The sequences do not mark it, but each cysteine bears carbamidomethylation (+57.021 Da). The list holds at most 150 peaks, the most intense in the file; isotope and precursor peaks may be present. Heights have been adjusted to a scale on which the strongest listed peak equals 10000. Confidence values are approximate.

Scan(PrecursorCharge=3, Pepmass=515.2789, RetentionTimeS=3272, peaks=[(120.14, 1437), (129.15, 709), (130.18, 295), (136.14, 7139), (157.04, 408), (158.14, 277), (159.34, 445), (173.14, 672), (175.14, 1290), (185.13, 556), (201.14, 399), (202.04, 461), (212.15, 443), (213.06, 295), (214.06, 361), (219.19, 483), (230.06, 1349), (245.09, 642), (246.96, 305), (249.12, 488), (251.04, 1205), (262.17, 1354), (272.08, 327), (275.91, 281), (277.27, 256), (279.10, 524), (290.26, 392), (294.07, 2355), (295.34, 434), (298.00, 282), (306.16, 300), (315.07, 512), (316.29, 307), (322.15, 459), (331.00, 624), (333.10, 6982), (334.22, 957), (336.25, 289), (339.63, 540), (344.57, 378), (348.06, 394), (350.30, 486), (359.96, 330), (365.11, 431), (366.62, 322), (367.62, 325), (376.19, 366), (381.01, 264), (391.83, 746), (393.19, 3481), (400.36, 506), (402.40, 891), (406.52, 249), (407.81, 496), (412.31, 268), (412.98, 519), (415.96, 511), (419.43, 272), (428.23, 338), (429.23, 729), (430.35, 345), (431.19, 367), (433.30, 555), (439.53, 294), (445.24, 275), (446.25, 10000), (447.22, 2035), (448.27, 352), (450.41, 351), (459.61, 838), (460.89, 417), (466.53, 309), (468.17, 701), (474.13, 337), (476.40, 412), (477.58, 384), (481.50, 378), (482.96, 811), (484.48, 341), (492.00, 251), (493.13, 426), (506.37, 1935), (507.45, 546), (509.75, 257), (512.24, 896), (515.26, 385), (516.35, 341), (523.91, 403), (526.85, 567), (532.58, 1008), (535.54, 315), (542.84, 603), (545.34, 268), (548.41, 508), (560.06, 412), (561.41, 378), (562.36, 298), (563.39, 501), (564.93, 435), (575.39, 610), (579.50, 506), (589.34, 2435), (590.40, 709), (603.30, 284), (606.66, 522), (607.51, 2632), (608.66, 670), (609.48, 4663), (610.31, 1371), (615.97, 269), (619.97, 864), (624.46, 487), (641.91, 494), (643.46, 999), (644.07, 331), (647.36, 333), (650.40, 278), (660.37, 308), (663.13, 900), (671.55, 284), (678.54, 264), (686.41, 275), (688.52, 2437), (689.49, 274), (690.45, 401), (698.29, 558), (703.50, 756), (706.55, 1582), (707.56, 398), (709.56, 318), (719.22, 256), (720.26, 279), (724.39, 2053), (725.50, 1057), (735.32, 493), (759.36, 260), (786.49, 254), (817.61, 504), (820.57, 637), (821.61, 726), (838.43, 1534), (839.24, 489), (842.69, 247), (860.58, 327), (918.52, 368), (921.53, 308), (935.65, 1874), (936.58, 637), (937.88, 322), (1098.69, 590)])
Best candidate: GVHVITVNDYLASR
Match confidence: confident, 99%
Formula: C68H110N20O21 | Bond coverage: 11 of 13 | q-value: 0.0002 | Protein: Protein translocase subunit SecA (secA, B7KUB4) | Residues: 125-138 | Protein's organism: Methylorubrum extorquens
Peak assignments:
| m/z | ion |
|---|---|
| 175.14 | y_1 |
| 262.17 | y_2 |
| 333.10 | y_3 |
| 446.25 | y_4 |
| 609.48 | y_5 |
| 724.39 | y_6 |
| 838.43 | y_7 |
| 294.07 | b_3 |
| 393.19 | b_4 |
| 506.37 | b_5 |
| 607.51 | b_6 |
| 706.55 | b_7 |
| 935.65 | b_9 |
| 589.34 | b_6-H2O |
| 688.52 | b_7-H2O |
| 136.14 | immonium Y |
| 447.22 | y_4 M+1 |
| 507.45 | b_5 M+1 |
| 590.40 | b_6-H2O M+1 |
| 608.66 | b_6 M+1 |
| 610.31 | y_5 M+1 |
| 689.49 | b_7-H2O M+1 |
| 707.56 | b_7 M+1 |
| 725.50 | y_6 M+1 |
| 839.24 | y_7 M+1 |
| 936.58 | b_9 M+1 |

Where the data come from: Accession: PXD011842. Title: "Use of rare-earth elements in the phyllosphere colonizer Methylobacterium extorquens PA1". The sample under study is from Methylorubrum extorquens PA1. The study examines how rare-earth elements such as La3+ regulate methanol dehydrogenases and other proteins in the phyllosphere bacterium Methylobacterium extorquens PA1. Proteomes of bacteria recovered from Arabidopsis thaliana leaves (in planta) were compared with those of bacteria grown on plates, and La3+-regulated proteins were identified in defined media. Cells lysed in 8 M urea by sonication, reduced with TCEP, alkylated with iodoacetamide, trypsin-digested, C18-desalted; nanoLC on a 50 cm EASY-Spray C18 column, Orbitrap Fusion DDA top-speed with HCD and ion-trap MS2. Sample details: strain: PA1; material: bacterial cells. Protease for the digest: trypsin. Spectra were acquired by HCD fragmentation; the instrument was Orbitrap Fusion. Fragment tolerance: 0.5 m/z.